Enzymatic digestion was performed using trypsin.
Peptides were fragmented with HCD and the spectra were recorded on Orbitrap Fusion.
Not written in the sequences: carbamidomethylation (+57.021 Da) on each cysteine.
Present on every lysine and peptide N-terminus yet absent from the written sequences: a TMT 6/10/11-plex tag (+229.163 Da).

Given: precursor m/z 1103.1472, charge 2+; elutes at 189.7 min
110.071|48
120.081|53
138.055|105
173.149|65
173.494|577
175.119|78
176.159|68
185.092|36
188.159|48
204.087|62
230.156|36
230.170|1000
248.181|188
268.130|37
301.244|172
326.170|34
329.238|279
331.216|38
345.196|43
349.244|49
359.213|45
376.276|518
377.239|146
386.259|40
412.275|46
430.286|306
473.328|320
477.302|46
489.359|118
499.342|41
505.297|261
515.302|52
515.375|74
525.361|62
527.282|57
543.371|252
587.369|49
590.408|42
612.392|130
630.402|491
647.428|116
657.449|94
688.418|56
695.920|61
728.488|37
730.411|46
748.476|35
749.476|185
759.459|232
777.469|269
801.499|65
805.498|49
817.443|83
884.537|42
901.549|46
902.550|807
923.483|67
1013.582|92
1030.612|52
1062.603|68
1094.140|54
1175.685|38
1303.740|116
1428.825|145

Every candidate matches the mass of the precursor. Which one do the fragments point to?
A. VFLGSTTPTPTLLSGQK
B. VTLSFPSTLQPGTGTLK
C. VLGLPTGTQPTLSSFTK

Option: B; peptide: VTLSFPSTLQPGTGTLK. Per candidate, the matched b and y ions number 2 for A, 17 for B and 3 for C.

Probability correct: 99%
What each peak is:
y1 376.28
y2 489.36
y3 590.41
y4 647.43
y5 748.48
y6 805.50
y7 902.55
y8 1030.61
y12 1428.83
b1 329.24
b2 430.29
b3 543.37
b4 630.40
b5 777.47
b8 1062.60
b9 1175.69
b10 1303.74
y7-H2O 884.54
y8-NH3 1013.58
b2-H2O 412.28
b3-H2O 525.36
b4-H2O 612.39
b5-H2O 759.46
a1 301.24
a3 515.38
a5 749.48
precursor-H2O²⁺ 1094.14
internal PS 185.09
internal PSTLQ 527.28
F immonium 120.08
whole tag 230.17